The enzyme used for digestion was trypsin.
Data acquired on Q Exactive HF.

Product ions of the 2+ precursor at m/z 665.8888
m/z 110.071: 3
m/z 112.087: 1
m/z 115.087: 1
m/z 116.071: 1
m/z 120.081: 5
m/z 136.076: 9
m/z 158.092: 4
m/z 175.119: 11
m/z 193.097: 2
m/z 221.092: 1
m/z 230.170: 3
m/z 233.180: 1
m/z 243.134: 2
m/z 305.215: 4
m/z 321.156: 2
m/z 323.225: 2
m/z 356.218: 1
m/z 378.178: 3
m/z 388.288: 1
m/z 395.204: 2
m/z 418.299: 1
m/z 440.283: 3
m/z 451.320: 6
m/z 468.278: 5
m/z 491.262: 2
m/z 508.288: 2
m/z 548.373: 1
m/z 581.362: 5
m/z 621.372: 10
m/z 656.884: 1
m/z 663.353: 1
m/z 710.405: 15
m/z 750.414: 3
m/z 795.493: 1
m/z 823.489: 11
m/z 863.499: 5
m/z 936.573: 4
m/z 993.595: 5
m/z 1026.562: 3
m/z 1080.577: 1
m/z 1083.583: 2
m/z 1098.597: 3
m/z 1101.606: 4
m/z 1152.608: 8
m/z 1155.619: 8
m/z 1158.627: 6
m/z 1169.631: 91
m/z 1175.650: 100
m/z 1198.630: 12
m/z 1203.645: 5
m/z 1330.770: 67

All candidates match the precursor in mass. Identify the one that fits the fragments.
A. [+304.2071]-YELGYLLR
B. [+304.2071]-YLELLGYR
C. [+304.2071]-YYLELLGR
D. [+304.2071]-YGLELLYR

B
Per candidate, the matched b and y ions number 5 for A, 12 for B, 3 for C and 4 for D.

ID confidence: very strong
Assigned peaks:
| m/z | ion |
|---|---|
| 112.087 | R-NH3 immonium |
| 136.076 | Y immonium |
| 158.092 | y1-NH3 |
| 175.119 | y1 |
| 305.215 | intact tag |
| 321.156 | y2-NH3 |
| 356.218 | int(LEL) |
| 378.178 | y3-NH3 |
| 395.204 | y3 |
| 440.283 | a1 |
| 468.278 | b1 |
| 491.262 | y4-NH3 |
| 508.288 | y4 |
| 581.362 | b2 |
| 621.372 | y5 |
| 656.884 | parent-H2O^2 |
| 710.405 | b3 |
| 750.414 | y6 |
| 795.493 | a4 |
| 823.489 | b4 |
| 863.499 | y7 |
| 936.573 | b5 |
| 993.595 | b6 |
| 1330.770 | parent |